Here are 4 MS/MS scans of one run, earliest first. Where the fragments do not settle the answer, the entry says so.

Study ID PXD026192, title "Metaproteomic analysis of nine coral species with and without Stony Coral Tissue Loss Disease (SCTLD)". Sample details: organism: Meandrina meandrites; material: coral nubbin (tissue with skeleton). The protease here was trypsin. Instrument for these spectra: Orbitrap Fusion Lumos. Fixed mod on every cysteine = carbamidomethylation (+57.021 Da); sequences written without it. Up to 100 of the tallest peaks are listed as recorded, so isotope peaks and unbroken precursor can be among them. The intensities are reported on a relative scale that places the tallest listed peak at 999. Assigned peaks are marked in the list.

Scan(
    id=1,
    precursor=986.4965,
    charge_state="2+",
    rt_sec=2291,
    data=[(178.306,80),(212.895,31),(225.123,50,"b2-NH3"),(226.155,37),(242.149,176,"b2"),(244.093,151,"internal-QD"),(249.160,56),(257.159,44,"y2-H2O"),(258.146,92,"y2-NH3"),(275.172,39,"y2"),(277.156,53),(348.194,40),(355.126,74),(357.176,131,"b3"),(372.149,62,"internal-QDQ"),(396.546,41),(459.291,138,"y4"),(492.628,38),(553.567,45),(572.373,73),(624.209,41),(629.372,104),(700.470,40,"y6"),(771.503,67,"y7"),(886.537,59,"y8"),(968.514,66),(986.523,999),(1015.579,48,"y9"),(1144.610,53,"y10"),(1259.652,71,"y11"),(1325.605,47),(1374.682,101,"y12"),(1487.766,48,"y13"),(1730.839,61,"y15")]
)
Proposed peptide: LQDQLDDEEDAK[+14.0157]VALQK [0.55]

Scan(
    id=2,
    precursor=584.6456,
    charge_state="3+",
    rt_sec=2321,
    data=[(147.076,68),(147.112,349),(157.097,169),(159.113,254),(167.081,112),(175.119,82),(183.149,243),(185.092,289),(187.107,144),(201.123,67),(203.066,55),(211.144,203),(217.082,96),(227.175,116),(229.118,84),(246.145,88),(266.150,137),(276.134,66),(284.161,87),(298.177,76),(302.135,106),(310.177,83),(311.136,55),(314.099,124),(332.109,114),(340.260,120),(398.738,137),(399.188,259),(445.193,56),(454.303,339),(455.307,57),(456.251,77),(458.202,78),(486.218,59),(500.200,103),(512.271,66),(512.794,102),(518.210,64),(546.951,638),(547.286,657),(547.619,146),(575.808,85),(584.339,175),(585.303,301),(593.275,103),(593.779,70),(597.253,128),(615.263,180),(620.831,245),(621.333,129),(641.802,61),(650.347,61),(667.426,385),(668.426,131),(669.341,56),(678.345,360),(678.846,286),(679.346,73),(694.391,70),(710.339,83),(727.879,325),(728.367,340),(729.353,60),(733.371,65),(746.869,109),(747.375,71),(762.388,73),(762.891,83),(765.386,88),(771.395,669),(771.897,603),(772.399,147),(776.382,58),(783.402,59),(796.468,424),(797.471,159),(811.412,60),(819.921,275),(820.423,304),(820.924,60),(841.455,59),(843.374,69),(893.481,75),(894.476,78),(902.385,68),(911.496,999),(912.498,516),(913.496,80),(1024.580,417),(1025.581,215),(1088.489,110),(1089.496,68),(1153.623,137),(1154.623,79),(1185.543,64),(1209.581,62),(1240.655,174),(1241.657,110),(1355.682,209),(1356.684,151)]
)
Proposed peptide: unidentified

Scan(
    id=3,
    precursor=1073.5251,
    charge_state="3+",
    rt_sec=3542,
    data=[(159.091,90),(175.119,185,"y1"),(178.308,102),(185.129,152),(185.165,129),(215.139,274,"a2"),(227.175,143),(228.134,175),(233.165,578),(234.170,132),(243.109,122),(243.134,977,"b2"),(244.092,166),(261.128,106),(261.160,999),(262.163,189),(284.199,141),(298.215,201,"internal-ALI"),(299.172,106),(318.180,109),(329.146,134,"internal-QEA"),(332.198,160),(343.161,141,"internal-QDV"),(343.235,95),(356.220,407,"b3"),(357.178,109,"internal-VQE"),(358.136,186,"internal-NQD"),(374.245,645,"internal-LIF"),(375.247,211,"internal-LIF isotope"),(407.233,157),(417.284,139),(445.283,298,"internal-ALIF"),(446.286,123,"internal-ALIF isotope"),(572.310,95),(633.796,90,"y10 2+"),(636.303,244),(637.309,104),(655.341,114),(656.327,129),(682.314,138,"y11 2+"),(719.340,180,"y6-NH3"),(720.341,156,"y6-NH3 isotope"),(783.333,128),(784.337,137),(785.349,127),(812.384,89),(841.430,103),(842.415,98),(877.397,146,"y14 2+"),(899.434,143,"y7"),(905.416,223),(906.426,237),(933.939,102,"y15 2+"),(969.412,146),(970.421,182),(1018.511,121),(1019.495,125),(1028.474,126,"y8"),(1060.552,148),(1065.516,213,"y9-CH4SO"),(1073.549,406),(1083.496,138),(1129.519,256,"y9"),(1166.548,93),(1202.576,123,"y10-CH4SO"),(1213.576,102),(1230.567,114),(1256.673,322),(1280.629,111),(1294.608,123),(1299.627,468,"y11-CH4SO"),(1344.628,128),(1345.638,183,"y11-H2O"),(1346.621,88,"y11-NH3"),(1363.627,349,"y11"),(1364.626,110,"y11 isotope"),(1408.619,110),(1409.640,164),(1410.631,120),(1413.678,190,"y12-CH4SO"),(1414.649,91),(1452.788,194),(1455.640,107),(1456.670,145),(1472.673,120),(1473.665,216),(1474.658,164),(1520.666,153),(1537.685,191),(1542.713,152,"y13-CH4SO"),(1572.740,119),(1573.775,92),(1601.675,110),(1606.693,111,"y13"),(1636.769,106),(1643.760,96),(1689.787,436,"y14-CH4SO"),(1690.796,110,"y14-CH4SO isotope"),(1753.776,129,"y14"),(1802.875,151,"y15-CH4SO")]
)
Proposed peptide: LELVNQDVQEALIFENPHTEYTM[+15.9949]EALR [0.90]
Mods: oxidation on M23; Elemental formula: C141H220N36O48S

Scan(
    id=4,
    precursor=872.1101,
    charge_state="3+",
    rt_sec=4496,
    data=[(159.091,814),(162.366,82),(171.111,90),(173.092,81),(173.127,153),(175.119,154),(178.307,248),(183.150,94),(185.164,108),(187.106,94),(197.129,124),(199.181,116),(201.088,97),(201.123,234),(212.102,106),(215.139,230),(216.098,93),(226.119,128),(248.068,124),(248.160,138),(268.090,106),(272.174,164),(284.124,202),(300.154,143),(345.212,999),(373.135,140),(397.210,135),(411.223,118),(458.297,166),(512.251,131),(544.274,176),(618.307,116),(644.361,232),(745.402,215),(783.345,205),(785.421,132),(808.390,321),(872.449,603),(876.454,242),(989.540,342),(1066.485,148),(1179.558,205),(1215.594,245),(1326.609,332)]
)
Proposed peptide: no peptide assigned